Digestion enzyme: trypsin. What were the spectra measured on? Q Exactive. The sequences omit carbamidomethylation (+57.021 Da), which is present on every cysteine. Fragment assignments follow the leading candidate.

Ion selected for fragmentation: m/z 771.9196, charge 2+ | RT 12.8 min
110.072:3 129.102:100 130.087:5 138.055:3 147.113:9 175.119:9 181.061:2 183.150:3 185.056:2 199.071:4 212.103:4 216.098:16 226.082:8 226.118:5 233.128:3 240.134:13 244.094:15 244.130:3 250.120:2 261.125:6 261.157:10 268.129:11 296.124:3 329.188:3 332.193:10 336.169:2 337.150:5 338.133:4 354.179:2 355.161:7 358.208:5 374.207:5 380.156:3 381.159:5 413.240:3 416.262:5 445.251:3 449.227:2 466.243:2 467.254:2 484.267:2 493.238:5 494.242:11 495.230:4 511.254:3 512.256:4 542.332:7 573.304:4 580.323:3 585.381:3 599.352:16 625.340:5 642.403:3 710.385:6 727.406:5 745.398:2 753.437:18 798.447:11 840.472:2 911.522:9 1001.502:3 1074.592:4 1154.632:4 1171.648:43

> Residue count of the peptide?
14 amino acid residues.

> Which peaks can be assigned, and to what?
147.113 -> y1; 261.157 -> y2; 332.193 -> y3; 542.332 -> y5; 599.352 -> y6; 727.406 -> y7; 798.447 -> y8; 911.522 -> y9; 1074.592 -> y10; 1171.648 -> y11; 244.094 -> b2; 745.398 -> b6; 1001.502 -> b9; 129.102 -> y1-H2O; 130.087 -> y1-NH3; 244.130 -> y2-NH3; 710.385 -> y7-NH3; 1154.632 -> y11-NH3; 226.082 -> b2-H2O; 354.179 -> b3-H2O; 355.161 -> b3-NH3; 216.098 -> a2; 233.128 -> int PY-CO; 261.125 -> int PY; 374.207 -> int PYL; 573.304 -> int PYLAQ

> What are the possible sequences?
NEKPYLAQGPIANK
ID confidence: very high, 99%

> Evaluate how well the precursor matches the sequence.
With a calculated m/z of 771.9174, the error comes to +2.9 ppm.

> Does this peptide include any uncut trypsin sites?
The peptide contains none.

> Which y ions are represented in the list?
y1, y2, y3, y5, y6, y7, y8, y9, y10 and y11.